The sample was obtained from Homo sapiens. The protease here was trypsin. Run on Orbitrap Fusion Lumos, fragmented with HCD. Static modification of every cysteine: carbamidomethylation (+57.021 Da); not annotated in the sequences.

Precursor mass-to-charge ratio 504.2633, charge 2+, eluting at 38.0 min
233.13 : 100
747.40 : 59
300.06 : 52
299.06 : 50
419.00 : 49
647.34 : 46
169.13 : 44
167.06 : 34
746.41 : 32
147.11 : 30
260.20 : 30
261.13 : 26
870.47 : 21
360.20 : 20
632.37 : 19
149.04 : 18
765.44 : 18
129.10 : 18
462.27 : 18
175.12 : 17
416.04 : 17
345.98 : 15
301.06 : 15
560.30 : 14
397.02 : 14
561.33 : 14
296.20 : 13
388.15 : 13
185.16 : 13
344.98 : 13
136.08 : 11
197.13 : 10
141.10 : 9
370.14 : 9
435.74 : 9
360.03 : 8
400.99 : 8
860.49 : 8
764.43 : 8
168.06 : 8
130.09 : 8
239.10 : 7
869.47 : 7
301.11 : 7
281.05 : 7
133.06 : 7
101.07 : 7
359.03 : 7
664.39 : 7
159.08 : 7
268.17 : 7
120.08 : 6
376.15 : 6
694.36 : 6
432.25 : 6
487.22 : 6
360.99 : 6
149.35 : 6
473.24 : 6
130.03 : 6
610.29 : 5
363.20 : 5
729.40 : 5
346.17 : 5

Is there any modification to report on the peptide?
Yes. On the peptide: oxidation on M1.

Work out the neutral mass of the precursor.
The calculation (m/z − 1.00728) × 2 returns 1006.512 Da.

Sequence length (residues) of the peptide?
9 residues long.

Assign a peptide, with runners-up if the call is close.
M(ox)IDAVVTSR - near certain

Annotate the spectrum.
233.13 = a2 | 747.40 = y7 | 261.13 = b2 | 632.37 = y6 | 462.27 = y4 | 175.12 = y1 | 561.33 = y5 | 197.13 = b2-CH4SO | 860.49 = y8 | 376.15 = b3 | 363.20 = y3 | 729.40 = y7-H2O | 346.17 = y3-NH3

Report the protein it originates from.
Protein PAT1 homolog 1 (PATL1, Q86TB9), residues 496 to 504.

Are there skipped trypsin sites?
Missed cleavages: none.

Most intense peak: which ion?
You are looking at a2 at m/z 233.13, which corresponds to the first 2 residues (MI), charge 1+, minus CO.